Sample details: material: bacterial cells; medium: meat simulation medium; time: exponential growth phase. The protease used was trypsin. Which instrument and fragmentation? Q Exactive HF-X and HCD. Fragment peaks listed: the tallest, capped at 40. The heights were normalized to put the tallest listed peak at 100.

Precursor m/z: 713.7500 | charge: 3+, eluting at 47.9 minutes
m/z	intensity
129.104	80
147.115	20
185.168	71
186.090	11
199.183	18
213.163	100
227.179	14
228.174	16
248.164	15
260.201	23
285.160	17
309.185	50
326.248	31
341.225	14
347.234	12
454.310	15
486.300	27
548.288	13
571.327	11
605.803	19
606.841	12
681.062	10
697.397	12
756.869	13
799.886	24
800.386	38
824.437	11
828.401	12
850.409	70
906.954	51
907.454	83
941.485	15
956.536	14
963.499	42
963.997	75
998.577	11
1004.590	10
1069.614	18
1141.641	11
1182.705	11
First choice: VKETGELSLLATTQHAIVTK
Probability correct: 90%
Molecular formula: C94H163N25O31; Bond coverage: 7 of 19; From protein: Acyl-CoA thioesterase (yneP, A0A1D2KRE0); Residues: 97-116; Neutral mass: 2138.228 Da; Order not fixed by the main ion series: V1-K2, E3-L9, T12-I17
Annotation: [(147.115, "y1"), (248.164, "y2"), (347.234, "y3"), (998.577, "y9"), (1069.614, "y10"), (1182.705, "y11"), (956.536, "y18^2"), (228.174, "b2"), (129.104, "y1-H2O")]
Likely interfering peptide: VDAHYEIIPEIK [z=2] - y2 260.201, y4 486.300, b7 828.401, b8 941.485, y9 1141.641